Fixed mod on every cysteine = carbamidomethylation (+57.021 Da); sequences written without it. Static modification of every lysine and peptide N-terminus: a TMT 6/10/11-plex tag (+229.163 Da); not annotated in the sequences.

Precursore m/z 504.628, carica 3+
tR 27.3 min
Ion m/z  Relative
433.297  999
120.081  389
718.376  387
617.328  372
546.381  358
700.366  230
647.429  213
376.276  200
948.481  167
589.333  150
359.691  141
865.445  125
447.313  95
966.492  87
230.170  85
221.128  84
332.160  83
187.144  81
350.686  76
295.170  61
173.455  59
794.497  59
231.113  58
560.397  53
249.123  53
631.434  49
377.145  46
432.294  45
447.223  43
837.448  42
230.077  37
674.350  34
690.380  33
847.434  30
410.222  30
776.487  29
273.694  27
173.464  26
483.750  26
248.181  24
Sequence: GCGITFTLGK - almost certain
Chemical formula: C62[13C]8H116N14[15N]2O18S | Calculated monoisotopic mass: 1510.8583 Da | Share of listed intensity explained: 81% | Bond coverage: 7 of 9 | Order taken from the database: G1-C2, G3-I4
Peak labels:
y2 433.297
F immonium 120.081
b5 718.376
b4 617.328
y3 546.381
b5-H2O 700.366
y4 647.429
y1 376.276
b7-H2O 948.481
a4 589.333
b6 865.445
b7 966.492
tag ion 230.170
internal-TF-CO 221.128
y5 794.497
internal-TF-H2O 231.113
internal-TF 249.123
b2 447.223
a6 837.448
a5 690.380
b6-H2O 847.434
y5-H2O 776.487
y3^2+ 273.694

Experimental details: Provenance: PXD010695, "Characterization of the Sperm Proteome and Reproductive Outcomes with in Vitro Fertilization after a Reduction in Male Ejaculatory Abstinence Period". Taxonomy: Homo sapiens. Sample conditions: material: sperm from semen; clinical group: normal. Digestion of the proteins employed trypsin. These are HCD spectra acquired on Orbitrap Fusion.